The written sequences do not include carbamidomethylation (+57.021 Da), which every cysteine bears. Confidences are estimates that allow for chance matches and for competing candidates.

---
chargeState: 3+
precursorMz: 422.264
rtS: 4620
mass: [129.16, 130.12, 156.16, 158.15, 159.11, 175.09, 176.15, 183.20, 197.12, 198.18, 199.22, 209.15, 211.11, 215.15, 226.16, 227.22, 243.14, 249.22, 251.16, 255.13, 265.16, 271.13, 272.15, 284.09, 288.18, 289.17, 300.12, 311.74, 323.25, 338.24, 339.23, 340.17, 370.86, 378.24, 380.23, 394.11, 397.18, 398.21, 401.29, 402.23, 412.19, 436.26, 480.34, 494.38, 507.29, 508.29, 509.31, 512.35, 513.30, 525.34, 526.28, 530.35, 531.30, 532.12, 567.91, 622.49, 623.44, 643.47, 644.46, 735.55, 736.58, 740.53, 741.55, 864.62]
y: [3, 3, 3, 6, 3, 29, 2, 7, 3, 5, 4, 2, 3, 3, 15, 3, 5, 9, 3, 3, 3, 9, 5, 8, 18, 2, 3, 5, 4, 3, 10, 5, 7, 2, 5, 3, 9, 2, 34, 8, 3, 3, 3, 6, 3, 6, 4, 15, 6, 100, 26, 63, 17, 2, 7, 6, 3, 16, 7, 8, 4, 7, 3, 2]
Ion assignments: 175.09 = y1 +R, 288.18 = y2 +L, 401.29 = y3 +L, 530.35 = y4 +E, 643.47 = y5 +L, 740.53 = y6 +P, 370.86 = y6 2+, 226.16 = b2 +KP, 412.19 = b3 +W, 525.34 = b4 +L, 622.49 = b5 +P, 311.74 = b5 2+, 735.55 = b6 +L, 864.62 = b7 +E, 158.15 = y1-NH3, 271.13 = y2-NH3, 512.35 = y4-H2O, 209.15 = b2-NH3, 507.29 = b4-H2O, 508.29 = b4-NH3, 198.18 = a2, 402.23 = y3 13C, 526.28 = b4 13C, 531.30 = y4 13C, 623.44 = b5 13C, 644.46 = y5 13C, 736.58 = b6 13C, 741.55 = y6 13C
Best match: KPWLPLELLR
Confidence: high
Mods: none | Theoretical neutral mass: 1263.7703 Da | Explained intensity: 74% | Bonds covered: 8 of 9 | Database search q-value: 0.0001 | Neutral mass: 1263.770 Da | Residues the ladder does not order: K1-P2

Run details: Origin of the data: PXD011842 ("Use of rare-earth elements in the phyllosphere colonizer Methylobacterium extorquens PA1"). Material from Methylorubrum extorquens PA1 was analysed. The sample: strain: PA1; material: bacterial cells; setting: in planta (Arabidopsis thaliana phyllosphere). The proteins were cleaved with trypsin. Note that the data were acquired on Orbitrap Fusion with HCD fragmentation. Expect fragment mass errors of up to 0.5 m/z.